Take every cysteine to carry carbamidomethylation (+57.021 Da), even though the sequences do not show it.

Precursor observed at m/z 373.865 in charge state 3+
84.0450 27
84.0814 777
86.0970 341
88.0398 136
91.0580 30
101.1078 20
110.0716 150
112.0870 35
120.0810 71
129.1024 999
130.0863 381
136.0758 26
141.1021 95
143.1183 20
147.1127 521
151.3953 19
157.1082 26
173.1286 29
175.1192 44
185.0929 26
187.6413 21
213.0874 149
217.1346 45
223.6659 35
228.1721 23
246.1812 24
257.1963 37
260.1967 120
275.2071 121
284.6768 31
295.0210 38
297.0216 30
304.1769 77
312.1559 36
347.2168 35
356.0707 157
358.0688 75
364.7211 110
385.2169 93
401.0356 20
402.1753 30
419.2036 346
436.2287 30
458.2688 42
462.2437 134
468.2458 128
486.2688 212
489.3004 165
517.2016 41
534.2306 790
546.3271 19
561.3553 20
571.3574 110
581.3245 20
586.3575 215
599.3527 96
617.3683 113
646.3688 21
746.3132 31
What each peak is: 147.1127 -> y1+ +K; 275.2071 -> y2+ +K; 187.6413 -> y3++ +V; 489.3004 -> y4+ +D; 586.3575 -> y5+ +P; 304.1769 -> b2+ +RF; 419.2036 -> b3+ +D; 534.2306 -> b4+ +D; 746.3132 -> b6+ +PD; 129.1024 -> y1-H2O+; 130.0863 -> y1-NH3+; 257.1963 -> y2-H2O+; 284.6768 -> y5-H2O++; 402.1753 -> b3-NH3+; 517.2016 -> b4-NH3+; 312.1559 -> internal PDV; 84.0814 -> imm. K-NH3; 88.0398 -> imm. D; 101.1078 -> imm. K; 112.0870 -> imm. R-NH3; 120.0810 -> imm. F
Shortlist:
  RFDDPDVKK 99%
Modified residues: none; Theoretical neutral mass: 1118.5720 Da; Intensity explained: 64%; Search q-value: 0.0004; Neutral mass: 1118.573 Da

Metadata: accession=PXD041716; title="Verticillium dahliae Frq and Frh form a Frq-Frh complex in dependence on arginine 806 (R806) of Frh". The sample was taken from Verticillium dahliae JR2. Recorded for this sample: strain: JR2; material: mycelium; medium: simulated xylem medium; time: 2 days; extract: GFP pull-down eluate. Digest: trypsin. Instrument of acquisition: Q Exactive HF. Multiply charged fragments may be listed at their singly charged m/z, since the data were charge-deconvoluted.